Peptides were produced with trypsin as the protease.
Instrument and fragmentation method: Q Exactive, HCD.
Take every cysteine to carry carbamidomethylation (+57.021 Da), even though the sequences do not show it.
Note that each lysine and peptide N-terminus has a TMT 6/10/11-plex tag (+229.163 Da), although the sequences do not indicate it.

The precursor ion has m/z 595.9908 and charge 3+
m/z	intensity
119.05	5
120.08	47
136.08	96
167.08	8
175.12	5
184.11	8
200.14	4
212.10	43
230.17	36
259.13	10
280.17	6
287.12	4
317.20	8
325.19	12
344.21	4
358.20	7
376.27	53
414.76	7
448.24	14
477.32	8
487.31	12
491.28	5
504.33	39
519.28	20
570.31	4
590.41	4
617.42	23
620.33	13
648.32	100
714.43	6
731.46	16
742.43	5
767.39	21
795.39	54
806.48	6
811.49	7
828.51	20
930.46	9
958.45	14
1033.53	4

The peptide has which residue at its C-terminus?
It is lysine (K).

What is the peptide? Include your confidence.
SMAEFYPNLQK (confidence 0.99)

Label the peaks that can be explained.
376.27,y1
504.33,y2
617.42,y3
731.46,y4
828.51,y5
414.76,y5²⁺
317.20,b1
448.24,b2
519.28,b3
648.32,b4
795.39,b5
958.45,b6
487.31,y2-NH3
714.43,y4-NH3
811.49,y5-NH3
491.28,a3
620.33,a4
767.39,a5
930.46,a6
184.11,PN-CO internal
212.10,PN internal
325.19,PNL internal
120.08,immonium F
136.08,immonium Y
230.17,whole tag

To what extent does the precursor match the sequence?
The error is -1.7 ppm, given a calculated m/z of 595.9918.

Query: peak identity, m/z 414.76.
The peak at m/z 414.76 is assigned to y5²⁺, which represents the last 5 residues (PNLQK), charge 2+.

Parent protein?
StAR-related lipid transfer protein 5 (Stard5, Q9EPQ7), residues 196 to 206.